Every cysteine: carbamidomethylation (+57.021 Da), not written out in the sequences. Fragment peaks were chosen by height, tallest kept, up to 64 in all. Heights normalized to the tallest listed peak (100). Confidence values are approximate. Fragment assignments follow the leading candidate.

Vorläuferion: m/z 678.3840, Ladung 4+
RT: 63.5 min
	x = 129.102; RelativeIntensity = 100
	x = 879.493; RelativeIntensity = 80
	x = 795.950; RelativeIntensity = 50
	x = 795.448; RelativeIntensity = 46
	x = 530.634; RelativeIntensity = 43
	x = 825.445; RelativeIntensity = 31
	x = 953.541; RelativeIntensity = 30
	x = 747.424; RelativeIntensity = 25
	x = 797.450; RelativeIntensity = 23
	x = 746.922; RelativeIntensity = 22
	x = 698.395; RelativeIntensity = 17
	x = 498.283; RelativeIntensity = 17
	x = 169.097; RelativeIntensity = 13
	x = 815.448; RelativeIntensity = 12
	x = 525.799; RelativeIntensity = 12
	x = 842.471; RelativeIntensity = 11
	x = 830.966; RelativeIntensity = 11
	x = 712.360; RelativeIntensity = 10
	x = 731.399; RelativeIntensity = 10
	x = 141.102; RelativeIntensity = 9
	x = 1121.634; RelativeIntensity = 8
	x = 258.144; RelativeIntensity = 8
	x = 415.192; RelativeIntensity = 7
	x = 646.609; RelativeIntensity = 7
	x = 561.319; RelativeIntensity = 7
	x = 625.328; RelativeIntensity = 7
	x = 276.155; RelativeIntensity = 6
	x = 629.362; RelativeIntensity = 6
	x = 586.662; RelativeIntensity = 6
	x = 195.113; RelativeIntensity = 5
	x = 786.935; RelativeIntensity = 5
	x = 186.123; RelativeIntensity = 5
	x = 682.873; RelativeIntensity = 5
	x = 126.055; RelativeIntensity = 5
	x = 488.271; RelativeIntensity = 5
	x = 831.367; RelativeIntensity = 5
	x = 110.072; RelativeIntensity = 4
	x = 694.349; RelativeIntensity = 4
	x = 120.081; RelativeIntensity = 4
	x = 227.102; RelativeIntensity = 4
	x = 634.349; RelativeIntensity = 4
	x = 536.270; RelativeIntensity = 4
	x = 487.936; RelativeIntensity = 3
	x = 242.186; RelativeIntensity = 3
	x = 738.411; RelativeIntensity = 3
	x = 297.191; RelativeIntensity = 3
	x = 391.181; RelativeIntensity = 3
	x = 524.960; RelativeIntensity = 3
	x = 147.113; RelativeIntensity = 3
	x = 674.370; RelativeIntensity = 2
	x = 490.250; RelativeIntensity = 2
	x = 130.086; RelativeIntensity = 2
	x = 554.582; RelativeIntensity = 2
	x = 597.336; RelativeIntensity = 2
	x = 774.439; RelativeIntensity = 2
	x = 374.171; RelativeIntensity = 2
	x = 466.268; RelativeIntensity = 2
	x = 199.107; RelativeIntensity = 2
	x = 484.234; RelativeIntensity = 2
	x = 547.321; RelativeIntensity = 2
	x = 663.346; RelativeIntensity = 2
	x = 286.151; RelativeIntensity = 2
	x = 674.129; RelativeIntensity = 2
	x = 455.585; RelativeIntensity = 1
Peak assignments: 147.113 [y1]; 698.395 [y13^2+]; 746.922 [y14^2+]; 498.283 [y14^3+]; 795.448 [y15^2+]; 530.634 [y15^3+]; 830.966 [y16^2+]; 879.493 [y17^2+]; 586.662 [y17^3+]; 629.362 [y18^3+]; 286.151 [b2]; 415.192 [b3]; 625.328 [b5]; 712.360 [b6]; 825.445 [b7]; 953.541 [b8]; 525.799 [b9^2+]; 1121.634 [b10]; 561.319 [b10^2+]; 129.102 [y1-H2O]; 130.086 [y1-NH3]; 297.191 [y3-H2O]; 738.411 [y14-NH3^2+]; 786.935 [y15-NH3^2+]; 694.349 [b6-H2O]; 597.336 [a5]; 797.450 [a7]; 674.129 [p-NH3^4+]; 141.102 [int. PA-CO]; 169.097 [int. PA]; 195.113 [int. PP]; 199.107 [int. EP-CO]; 227.102 [int. EP]; 242.186 [int. LK]; 258.144 [int. ISG]; 747.424 [y14^2+ iso1]; 795.950 [y15^2+ iso1]
Top candidate: REEPLSLKPAPPPISGPGYRPRPAK (very high)
Modifications: none
Monoisotopic mass: 2709.5079 Da
Precursor error: -0.4 ppm
Matched intensity: 85%
Cleavages seen: 11 of 24
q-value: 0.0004
From protein: Fibrinogen beta chain (FGB, F6PH38)
Location: 57-81
Taxon: Equus caballus
Observed mass: 2709.507 Da
Order taken from the database: R1-E2, P4-L5, P13-A24

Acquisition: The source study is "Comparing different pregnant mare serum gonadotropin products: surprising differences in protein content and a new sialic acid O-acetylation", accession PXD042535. Organism: Equus caballus. 50 µg of each product digested by modified FASP (3K MWCO filter, DTT reduction, iodoacetamide alkylation) with trypsin or GluC for 16 h, C18 ZipTip desalting; LC-MS/MS on Q Exactive. Recorded for this sample: material: pregnant mare serum gonadotropin product; product: company D. Digestion was done with trypsin. Instrument of acquisition: Q Exactive.